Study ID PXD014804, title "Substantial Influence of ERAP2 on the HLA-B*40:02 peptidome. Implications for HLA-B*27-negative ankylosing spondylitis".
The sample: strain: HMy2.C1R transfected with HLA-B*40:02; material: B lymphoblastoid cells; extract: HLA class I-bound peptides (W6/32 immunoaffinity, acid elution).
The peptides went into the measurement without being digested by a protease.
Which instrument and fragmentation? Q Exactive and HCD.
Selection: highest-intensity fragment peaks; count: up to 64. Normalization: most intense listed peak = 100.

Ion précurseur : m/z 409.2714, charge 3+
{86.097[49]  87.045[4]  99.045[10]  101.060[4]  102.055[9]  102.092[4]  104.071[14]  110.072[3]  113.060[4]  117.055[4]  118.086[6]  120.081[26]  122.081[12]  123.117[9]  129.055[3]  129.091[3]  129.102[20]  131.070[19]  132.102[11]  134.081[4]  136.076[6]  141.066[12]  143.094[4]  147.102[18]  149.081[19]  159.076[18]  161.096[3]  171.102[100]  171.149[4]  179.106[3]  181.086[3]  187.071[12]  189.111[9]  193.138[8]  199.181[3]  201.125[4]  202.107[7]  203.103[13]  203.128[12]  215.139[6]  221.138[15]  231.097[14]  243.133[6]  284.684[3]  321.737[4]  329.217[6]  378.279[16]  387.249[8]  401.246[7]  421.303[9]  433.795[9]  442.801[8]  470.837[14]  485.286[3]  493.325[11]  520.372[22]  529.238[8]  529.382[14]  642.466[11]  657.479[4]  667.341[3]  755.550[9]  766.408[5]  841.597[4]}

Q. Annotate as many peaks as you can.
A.
132.102,y1+ +L
529.382,y4+ +KIR
657.479,y5+ +K
841.597,y7+ +AL
421.303,y7++
470.837,y8++ +V
520.372,y9++ +V
187.071,b2+ +GE
159.076,a2+
86.097,imm. L/I
102.055,imm. E

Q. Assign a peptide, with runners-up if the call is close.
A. GEVVALKKIRL [confident]